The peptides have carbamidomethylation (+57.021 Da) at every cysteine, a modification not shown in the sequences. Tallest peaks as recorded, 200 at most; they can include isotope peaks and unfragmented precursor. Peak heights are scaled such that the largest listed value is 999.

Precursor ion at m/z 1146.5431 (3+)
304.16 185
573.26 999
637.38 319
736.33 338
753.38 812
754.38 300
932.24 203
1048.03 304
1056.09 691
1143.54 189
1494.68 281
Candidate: QTDPPTIPVSNLFSEGNFPVGLEMMYPGDER
Assignment confidence: 60%
Observed mass: 3436.607 Da
Peak labels:
- y2, 304.16
- y5, 573.26
- y6, 736.33
- b7, 753.38
- b7 13C, 754.38

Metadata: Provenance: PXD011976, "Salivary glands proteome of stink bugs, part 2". The analysed material came from Nezara viridula. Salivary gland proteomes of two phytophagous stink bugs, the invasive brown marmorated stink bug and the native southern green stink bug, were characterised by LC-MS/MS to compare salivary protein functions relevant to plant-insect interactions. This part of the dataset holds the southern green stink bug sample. Sample details: material: salivary glands; sex and stage: mature female; extract: soluble protein extract, trypsin digest. Digested with trypsin. These spectra were measured on Q Exactive Plus.